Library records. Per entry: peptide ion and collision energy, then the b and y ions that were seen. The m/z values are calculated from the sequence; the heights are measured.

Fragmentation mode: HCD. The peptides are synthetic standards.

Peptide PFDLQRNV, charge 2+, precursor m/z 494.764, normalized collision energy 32
mz 118.086 abund 2.0 (y1); mz 245.128 abund 13.0 (b2); mz 360.155 abund 21.0 (b3); mz 379.203 abund 3.0 (b6^2); mz 388.230 abund 6.0 (y3); mz 436.225 abund 3.0 (b7^2); mz 473.239 abund 3.0 (b4); mz 516.289 abund 16.0 (y4); mz 629.373 abund 45.0 (y5); mz 744.400 abund 100.0 (y6)
mz 757.399 abund 2.0 (b6); mz 871.442 abund 1.0 (b7); mz 891.468 abund 91.0 (y7)

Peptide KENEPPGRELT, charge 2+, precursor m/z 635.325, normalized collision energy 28
mz 385.214 abund 6.7 (y7^2); mz 501.230 abund 33.3 (b4); mz 575.796 abund 33.3 (b10^2); mz 672.367 abund 13.3 (y6); mz 769.420 abund 100.0 (y7); mz 1012.506 abund 20.0 (y9); mz 1141.548 abund 20.0 (y10)

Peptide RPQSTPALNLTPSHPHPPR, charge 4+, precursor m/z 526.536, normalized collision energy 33
mz 175.119 abund 17.0 (y1); mz 253.645 abund 4.0 (y4^2); mz 272.172 abund 2.0 (y2); mz 302.172 abund 10.0 (y5^2); mz 308.831 abund 4.0 (y8^3); mz 334.180 abund 12.0 (b6^2); mz 369.224 abund 38.0 (y3); mz 369.698 abund 8.0 (b7^2); mz 370.701 abund 11.0 (y6^2); mz 382.220 abund 5.0 (b3)
mz 414.217 abund 7.0 (y7^2); mz 426.240 abund 9.0 (b8^2); mz 462.744 abund 78.0 (y8^2); mz 469.252 abund 7.0 (b4); mz 483.262 abund 8.0 (b9^2); mz 506.283 abund 11.0 (y4); mz 513.267 abund 47.0 (y9^2); mz 539.804 abund 4.0 (b10^2); mz 569.809 abund 16.0 (y10^2); mz 570.299 abund 51.0 (b5)
mz 603.336 abund 69.0 (y5); mz 626.831 abund 34.0 (y11^2); mz 667.352 abund 5.0 (b6); mz 683.373 abund 7.0 (y12^2); mz 738.389 abund 100.0 (b7); mz 740.395 abund 15.0 (y6); mz 767.418 abund 4.0 (y14^2); mz 827.427 abund 8.0 (y7); mz 851.473 abund 26.0 (b8); mz 924.480 abund 41.0 (y8)
mz 925.487 abund 16.0 (y17^2); mz 965.516 abund 20.0 (b9); mz 1025.528 abund 7.0 (y9)

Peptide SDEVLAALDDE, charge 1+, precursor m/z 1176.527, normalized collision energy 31
mz 148.060 abund 12.0 (y1); mz 203.066 abund 24.0 (b2); mz 263.087 abund 14.0 (y2); mz 332.109 abund 100.0 (b3); mz 378.114 abund 22.0 (y3); mz 431.177 abund 93.0 (b4); mz 491.198 abund 18.0 (y4); mz 544.261 abund 46.0 (b5); mz 562.235 abund 11.0 (y5); mz 615.298 abund 67.0 (b6)
mz 633.273 abund 13.0 (y6); mz 686.336 abund 62.0 (b7); mz 746.357 abund 6.0 (y7)

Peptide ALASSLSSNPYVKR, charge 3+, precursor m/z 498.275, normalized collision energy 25
mz 185.128 abund 20.0 (b2); mz 256.166 abund 4.0 (b3); mz 343.198 abund 1.0 (b4); mz 432.240 abund 2.0 (y7^2); mz 475.756 abund 12.0 (y8^2); mz 532.298 abund 13.0 (y9^2); mz 575.814 abund 22.0 (y10^2); mz 619.330 abund 34.0 (y11^2); mz 654.849 abund 100.0 (y12^2); mz 662.398 abund 6.0 (y5)
mz 711.391 abund 4.0 (y13^2); mz 776.441 abund 2.0 (y6); mz 863.473 abund 3.0 (y7); mz 950.505 abund 6.0 (y8)

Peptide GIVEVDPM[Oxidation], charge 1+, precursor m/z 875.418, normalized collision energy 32
mz 166.053 abund 11.0 (y1); mz 171.113 abund 6.0 (b2); mz 263.106 abund 100.0 (y2); mz 270.181 abund 13.0 (b3); mz 378.133 abund 13.0 (y3); mz 399.224 abund 12.0 (b4); mz 498.292 abund 2.0 (b5)